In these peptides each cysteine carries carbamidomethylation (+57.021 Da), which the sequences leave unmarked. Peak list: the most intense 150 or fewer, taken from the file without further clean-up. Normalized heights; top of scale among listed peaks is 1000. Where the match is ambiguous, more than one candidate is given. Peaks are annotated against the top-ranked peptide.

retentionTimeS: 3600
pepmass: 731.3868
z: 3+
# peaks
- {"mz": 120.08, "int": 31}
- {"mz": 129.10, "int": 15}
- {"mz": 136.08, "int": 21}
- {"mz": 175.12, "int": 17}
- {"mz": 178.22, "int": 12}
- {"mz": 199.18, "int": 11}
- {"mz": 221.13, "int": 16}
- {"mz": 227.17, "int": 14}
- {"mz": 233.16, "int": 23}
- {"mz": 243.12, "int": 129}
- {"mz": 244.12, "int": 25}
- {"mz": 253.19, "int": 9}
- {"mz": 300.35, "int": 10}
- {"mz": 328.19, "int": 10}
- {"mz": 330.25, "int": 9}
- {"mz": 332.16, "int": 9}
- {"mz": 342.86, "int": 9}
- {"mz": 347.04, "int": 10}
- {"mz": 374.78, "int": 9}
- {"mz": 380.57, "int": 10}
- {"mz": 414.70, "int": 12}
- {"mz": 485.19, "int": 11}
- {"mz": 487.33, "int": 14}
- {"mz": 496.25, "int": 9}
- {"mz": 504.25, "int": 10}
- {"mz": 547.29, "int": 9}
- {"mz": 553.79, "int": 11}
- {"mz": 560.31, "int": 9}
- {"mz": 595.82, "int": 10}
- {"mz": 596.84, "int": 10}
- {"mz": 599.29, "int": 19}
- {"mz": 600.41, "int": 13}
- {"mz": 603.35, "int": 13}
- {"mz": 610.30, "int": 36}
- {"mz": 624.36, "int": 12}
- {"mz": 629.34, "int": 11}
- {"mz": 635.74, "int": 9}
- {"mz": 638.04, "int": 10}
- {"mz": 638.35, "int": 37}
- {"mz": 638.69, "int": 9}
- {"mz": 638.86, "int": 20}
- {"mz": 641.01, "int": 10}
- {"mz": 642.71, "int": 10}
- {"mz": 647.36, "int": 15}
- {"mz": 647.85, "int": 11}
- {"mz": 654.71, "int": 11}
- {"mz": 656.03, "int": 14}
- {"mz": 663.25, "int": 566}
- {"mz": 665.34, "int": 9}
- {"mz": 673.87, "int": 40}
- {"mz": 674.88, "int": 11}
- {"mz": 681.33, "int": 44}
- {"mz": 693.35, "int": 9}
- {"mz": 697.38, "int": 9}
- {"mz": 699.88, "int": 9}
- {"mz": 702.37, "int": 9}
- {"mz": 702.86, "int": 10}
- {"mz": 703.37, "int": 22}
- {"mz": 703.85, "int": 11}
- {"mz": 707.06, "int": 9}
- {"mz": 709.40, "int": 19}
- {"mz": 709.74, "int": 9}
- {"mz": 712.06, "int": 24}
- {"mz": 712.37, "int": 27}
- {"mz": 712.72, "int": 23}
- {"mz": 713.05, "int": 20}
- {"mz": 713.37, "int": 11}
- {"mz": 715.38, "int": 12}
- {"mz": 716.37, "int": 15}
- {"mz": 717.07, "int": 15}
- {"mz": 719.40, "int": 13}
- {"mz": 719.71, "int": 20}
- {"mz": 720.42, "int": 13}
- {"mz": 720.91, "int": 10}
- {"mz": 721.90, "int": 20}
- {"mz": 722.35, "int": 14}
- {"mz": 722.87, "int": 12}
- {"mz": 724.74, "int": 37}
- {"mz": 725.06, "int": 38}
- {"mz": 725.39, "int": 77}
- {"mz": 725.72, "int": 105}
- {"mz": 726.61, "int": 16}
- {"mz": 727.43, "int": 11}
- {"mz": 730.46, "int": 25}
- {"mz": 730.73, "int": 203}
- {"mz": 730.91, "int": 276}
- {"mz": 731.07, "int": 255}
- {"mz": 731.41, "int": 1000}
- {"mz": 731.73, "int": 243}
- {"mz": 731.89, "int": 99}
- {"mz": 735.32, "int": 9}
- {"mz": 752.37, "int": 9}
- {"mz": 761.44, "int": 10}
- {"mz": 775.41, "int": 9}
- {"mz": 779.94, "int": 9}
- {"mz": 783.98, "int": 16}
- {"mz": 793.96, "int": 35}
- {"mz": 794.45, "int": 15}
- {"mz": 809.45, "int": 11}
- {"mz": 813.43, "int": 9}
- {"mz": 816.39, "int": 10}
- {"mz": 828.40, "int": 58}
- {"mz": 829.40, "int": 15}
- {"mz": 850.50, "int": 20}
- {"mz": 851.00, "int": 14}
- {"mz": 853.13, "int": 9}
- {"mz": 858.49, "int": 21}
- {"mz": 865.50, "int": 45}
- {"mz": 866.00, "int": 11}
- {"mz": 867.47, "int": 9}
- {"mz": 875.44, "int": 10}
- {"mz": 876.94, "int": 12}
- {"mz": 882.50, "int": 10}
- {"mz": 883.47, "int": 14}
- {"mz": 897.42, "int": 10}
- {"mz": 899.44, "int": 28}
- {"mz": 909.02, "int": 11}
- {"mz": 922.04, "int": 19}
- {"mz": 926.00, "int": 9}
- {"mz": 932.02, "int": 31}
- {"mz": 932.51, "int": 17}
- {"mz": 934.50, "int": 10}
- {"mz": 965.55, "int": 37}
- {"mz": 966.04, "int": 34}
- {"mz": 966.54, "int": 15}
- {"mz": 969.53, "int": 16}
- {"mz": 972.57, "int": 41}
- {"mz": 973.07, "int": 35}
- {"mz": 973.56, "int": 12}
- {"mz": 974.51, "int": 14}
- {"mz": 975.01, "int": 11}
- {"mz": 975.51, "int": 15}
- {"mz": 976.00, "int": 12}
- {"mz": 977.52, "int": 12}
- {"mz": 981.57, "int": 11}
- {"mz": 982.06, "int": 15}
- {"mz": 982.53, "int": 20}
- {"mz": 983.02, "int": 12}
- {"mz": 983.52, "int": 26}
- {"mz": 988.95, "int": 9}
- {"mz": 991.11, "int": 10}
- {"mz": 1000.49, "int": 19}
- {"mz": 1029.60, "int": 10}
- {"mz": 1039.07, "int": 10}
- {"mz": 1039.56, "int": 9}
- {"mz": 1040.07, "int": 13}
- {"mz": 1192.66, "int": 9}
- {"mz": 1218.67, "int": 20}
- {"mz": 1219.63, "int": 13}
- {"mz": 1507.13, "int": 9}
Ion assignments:
120.08: Imm-F
136.08: Imm-Y
175.12: y1
328.19: int(VLD)
332.16: y6-H2O²⁺
414.70: y7²⁺
496.25: y4
596.84: b10²⁺
610.30: y5
638.35: b11-H2O²⁺
638.86: b11-H2O²⁺ iso1
647.36: b11²⁺
673.87: b12-H2O²⁺
681.33: y6
725.39: parent-H2O³⁺
725.72: parent-H2O³⁺ iso1
828.40: y7
829.40: y7 iso1
865.50: b8-NH3
899.44: y8
1000.49: y9
1029.60: b9
1192.66: b10
Peptide call: EALLKVLDFYTAFANSFSR, probability 90%
Modifications: none
Formula: C103H154N24O29
Calculated mass: 2191.1314 Da
Precursor mass error: +3.3 ppm
Intensity explained: 13%

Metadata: Recorded for this sample: run type: standard. Ions fragmented via HCD. The sample consists of synthetic peptides.